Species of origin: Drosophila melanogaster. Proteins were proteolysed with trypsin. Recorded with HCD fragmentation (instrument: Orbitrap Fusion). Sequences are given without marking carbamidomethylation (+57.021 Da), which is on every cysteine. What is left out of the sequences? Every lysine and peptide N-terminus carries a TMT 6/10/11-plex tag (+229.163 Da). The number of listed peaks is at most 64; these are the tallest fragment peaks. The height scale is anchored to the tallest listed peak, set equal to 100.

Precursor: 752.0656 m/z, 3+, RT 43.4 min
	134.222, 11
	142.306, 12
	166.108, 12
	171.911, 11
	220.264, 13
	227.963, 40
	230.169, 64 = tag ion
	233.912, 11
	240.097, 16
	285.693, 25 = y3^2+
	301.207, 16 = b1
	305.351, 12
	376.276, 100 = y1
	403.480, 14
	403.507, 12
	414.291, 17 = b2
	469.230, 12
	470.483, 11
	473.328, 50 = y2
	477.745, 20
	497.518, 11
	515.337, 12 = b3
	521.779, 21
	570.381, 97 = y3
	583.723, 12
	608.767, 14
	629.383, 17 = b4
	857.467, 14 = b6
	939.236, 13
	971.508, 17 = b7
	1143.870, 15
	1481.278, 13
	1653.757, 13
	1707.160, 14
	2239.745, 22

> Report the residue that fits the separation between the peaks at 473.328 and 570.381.
Here the gap is 97.053, a match for proline (P) with its residue mass of 97.053.

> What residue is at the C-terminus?
K, lysine.

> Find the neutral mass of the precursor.
Mass (neutral) 2253.175 Da, computed as (m/z − 1.00728) × 3.

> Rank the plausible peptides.
ALTNNNNAGEAEQQPPK - 99%

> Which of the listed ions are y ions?
y1, y2 and y3.